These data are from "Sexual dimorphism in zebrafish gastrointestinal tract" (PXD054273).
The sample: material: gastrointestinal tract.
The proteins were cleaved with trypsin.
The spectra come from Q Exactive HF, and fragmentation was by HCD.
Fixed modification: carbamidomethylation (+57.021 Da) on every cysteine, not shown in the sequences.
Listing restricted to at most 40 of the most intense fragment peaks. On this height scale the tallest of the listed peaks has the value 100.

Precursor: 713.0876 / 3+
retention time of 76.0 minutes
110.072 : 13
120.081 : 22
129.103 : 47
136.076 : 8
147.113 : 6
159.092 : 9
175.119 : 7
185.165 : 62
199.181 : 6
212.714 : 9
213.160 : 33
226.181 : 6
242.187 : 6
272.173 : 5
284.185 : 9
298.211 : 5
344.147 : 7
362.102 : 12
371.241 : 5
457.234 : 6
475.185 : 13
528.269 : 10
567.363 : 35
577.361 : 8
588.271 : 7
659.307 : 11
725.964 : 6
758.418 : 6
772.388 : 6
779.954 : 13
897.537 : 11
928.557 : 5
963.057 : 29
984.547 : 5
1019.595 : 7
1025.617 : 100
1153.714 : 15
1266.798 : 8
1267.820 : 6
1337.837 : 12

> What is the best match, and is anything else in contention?
VLMDDLIALKPTIFPVVPR
Posterior probability: 0.99

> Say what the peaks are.
120.081 imm(F)
175.119 y1
185.165 a2
213.160 b2
242.187 int. LK
272.173 y2
284.185 y5(2+)
298.211 int. LIA
344.147 int. DDL
362.102 int. MDD
371.241 y3
457.234 int. DDLI
475.185 int. LMDD
567.363 y5
577.361 y10(2+)
725.964 y13(2+)
897.537 y16(2+)
928.557 y8
963.057 y17(2+)
984.547 b9
1019.595 y18(2+)
1025.617 y9
1153.714 y10
1266.798 y11
1337.837 y12

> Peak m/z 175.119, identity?
The ion y1 accounts for m/z 175.119: the last residue (R), charge 1+.